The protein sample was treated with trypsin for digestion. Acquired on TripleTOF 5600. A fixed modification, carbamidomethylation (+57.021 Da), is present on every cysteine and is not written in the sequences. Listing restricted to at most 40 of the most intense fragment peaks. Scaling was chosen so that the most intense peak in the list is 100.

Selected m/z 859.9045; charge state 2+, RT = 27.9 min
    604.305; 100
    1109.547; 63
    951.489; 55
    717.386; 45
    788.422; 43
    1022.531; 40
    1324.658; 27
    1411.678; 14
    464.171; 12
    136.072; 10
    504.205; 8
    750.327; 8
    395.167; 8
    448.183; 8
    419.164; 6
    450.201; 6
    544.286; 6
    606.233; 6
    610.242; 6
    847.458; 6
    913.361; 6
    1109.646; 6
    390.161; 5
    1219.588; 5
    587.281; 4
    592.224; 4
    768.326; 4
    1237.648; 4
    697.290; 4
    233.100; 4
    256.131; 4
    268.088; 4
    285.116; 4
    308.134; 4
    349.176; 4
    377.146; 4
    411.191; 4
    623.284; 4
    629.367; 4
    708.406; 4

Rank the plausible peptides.
SGYSSQSAYALPASSSR (0.99)

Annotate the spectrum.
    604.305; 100 y6
    1109.547; 63 y11
    951.489; 55 y9
    717.386; 45 y7
    788.422; 43 y8
    1022.531; 40 y10
    1324.658; 27 y13
    1411.678; 14 y14
    464.171; 12 b5-H2O
    136.072; 10 n/a
    504.205; 8 n/a
    750.327; 8 n/a
    395.167; 8 n/a
    448.183; 8 n/a
    419.164; 6 n/a
    450.201; 6 int QSAY
    544.286; 6 n/a
    606.233; 6 n/a
    610.242; 6 b6
    847.458; 6 n/a
    913.361; 6 b9-H2O
    1109.646; 6 n/a
    390.161; 5 int SSQS
    1219.588; 5 y12-H2O
    587.281; 4 y6-NH3
    592.224; 4 n/a
    768.326; 4 b8
    1237.648; 4 n/a
    697.290; 4 b7
    233.100; 4 n/a
    256.131; 4 int PAS
    268.088; 4 n/a
    285.116; 4 n/a
    308.134; 4 n/a
    349.176; 4 y3
    377.146; 4 b4-H2O
    411.191; 4 n/a
    623.284; 4 n/a
    629.367; 4 n/a
    708.406; 4 n/a

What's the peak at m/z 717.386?
m/z 717.386 is labelled y7, which refers to the last 7 residues (LPASSSR), charge 1+.